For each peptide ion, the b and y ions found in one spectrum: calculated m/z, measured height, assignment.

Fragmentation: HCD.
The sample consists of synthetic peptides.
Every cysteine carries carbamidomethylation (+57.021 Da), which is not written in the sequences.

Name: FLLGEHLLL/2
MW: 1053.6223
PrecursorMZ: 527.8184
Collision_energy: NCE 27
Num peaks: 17
132.102 87 y1
245.186 79 y2
261.160 603 b2
349.187 13 b6^2
374.244 32 b3
397.742 64 y7^2
405.729 37 b7^2
454.284 17 y8^2
462.271 18 b8^2
495.329 71 y4
624.372 26 y5
681.393 326 y6
697.367 60 b6
794.477 999 y7
810.451 173 b7
907.561 125 y8
923.535 101 b8

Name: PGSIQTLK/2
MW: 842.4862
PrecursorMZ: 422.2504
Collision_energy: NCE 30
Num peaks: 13
147.113 342 y1
155.081 195 b2
242.114 80 b3
260.197 89 y2
355.198 63 b4
361.245 153 y3
483.256 77 b5
489.303 96 y4
584.304 86 b6
602.387 70 y5
689.419 265 y6
697.388 15 b7
746.441 999 y7

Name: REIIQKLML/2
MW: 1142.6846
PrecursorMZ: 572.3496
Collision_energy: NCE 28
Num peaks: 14
132.102 31 y1
263.142 347 y2
320.692 21 b5^2
376.226 87 y3
384.740 58 b6^2
399.235 77 b3
441.282 999 b7^2
504.321 88 y4
506.802 874 b8^2
512.319 280 b4
632.380 25 y5
640.378 577 b5
768.473 715 b6
881.557 422 b7